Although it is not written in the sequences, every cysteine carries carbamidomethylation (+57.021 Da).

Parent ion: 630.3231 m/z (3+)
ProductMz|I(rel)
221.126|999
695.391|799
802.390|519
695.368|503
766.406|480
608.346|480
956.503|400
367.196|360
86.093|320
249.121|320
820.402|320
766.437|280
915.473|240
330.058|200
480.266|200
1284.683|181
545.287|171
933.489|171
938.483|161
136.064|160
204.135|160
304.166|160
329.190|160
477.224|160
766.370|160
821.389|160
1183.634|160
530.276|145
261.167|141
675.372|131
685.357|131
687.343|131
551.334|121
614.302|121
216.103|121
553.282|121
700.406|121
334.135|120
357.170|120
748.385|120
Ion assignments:
204.135 → y2+
367.196 → y3+
608.346 → y6+
695.368 → y7+
766.406 → y8+
956.503 → y9+
1183.634 → y12+
1284.683 → y13+
249.121 → b2+
748.385 → y8-H2O+
938.483 → y9-H2O+
915.473 → b9-H2O+
221.126 → a2+
304.166 → int(LW[Trp->Kynurenin])
Best hit: TFLDQTGGLW[Trp->Kynurenin]ASGALYGK
Probability: 0.90
PTMs: oxidation to kynurenine on W10; Chemical formula: C86H129N21O27; Calculated monoisotopic mass: 1887.9367 Da; Mass error: +5.7 ppm; Share of listed intensity explained: 47%; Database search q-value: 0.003; Neutral mass: 1887.947 Da; Order taken from the database: T1-F2, L3-Q5, G7-L9, G13-L15, G17-K18

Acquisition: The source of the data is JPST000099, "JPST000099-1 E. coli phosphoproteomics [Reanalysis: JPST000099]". Organism of origin: Escherichia coli. Experimental condition: extract: phosphopeptide enrichment. For digestion, trypsin was used. MS used: TripleTOF 5600.